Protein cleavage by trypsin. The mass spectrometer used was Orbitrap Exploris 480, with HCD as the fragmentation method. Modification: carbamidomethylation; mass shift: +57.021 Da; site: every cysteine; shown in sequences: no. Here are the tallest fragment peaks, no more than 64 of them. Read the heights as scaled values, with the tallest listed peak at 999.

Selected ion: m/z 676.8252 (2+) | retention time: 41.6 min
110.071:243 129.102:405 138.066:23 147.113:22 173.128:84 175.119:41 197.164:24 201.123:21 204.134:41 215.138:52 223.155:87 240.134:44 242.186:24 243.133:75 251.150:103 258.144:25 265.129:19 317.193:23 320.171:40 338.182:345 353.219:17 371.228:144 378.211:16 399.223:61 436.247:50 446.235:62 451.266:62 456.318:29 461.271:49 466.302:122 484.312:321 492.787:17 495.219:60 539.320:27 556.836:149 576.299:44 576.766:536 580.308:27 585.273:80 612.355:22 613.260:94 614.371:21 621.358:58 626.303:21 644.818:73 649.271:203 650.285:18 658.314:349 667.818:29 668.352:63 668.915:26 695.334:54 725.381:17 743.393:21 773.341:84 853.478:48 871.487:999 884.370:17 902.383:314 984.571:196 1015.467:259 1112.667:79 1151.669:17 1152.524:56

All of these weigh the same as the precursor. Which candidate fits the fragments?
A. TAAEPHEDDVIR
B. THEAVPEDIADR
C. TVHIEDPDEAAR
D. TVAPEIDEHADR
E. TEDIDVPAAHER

C. How many b and y ions does each candidate match? 2 for A, 2 for B, 15 for C, 5 for D and 2 for E.

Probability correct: 99%
Marked peaks: 110.071 [immonium H], 173.128 [a2], 175.119 [y1], 201.123 [b2], 317.193 [y3], 320.171 [b3-H2O], 338.182 [b3], 446.235 [y4], 451.266 [b4], 495.219 [int. HIED], 576.766 [y10^2], 580.308 [b5], 626.303 [y11^2], 658.314 [y6], 667.818 [precursor-H2O^2], 695.334 [b6], 773.341 [y7], 884.370 [y8-H2O], 902.383 [y8], 1015.467 [y9], 1152.524 [y10]